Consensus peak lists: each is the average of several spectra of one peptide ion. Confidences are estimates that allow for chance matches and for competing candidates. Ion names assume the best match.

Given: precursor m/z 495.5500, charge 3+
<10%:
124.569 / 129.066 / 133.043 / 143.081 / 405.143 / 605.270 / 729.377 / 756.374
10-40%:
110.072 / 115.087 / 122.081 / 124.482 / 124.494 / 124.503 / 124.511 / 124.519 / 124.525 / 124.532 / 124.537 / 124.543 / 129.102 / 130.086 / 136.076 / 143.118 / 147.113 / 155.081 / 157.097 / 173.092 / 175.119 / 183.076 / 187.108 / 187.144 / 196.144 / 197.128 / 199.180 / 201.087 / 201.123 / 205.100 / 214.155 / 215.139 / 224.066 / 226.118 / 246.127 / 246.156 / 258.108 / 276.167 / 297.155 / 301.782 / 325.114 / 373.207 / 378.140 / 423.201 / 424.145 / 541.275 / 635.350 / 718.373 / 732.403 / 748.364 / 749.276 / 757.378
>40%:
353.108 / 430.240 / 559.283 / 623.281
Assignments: 175.12 y1+ +R; 276.17 y2+ +T; 423.20 y3+ +M(ox); 623.28 y5+ +EA; 143.08 b2+ +AA; 258.11 b3+ +D; 405.14 b4+ +M(ox); 749.28 b8+; 430.24 y4-CH4SO+; 559.28 y5-CH4SO+; 605.27 y5-H2O+; 115.09 a2+
Likeliest peptide: AADM(ox)TGADIEAM(ox)TR
Confidence: secure
PTMs: oxidation on M4 and oxidation on M12
Calculated monoisotopic mass: 1483.6283 Da
Backbone bonds with an ion: 8 of 13
From protein: Large ribosomal subunit protein uL11 (rplK, P0A7J7)
Residues: 114-127
Taxon: Escherichia coli

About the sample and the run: Sample species: Escherichia coli. Note that fragmentation was by HCD.